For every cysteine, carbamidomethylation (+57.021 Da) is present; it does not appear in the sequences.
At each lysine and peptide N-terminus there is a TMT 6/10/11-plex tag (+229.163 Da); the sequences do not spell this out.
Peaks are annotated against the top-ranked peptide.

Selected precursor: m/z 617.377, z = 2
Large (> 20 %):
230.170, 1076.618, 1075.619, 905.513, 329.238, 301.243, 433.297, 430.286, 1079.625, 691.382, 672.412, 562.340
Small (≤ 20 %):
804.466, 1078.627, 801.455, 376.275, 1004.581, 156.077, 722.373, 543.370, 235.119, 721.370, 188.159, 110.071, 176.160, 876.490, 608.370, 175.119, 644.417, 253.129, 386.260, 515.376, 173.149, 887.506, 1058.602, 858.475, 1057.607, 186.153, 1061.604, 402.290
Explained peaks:
mz,ion
230.170,tag ion
905.513,y6
329.238,b1
301.243,a1
433.297,y2
430.286,b2
691.382,y4
672.412,b4
562.340,y3
804.466,y5
801.455,b5
376.275,y1
543.370,b3
608.370,precursor-18^2
644.417,a4
515.376,a3
887.506,y6-18
858.475,b6
402.290,a2
Candidate peptides:
- VTLEEGK (confidence 99%)
Formula: C49[13C]8H98N10[15N]2O17 | Calculated mass: 1232.7382 Da

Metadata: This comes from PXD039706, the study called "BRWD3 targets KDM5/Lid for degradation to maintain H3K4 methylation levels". This one is from Drosophila melanogaster. Experimental condition: material: embryos; time: 18-24 h after egg laying; extract: anti-HA immunoprecipitation; mixed conditions: BRWD3-HA IP and Oregon-R control IP, 3 replicates each. Enzyme used for proteolysis: trypsin. MS/MS on Orbitrap Fusion, fragmentation by HCD.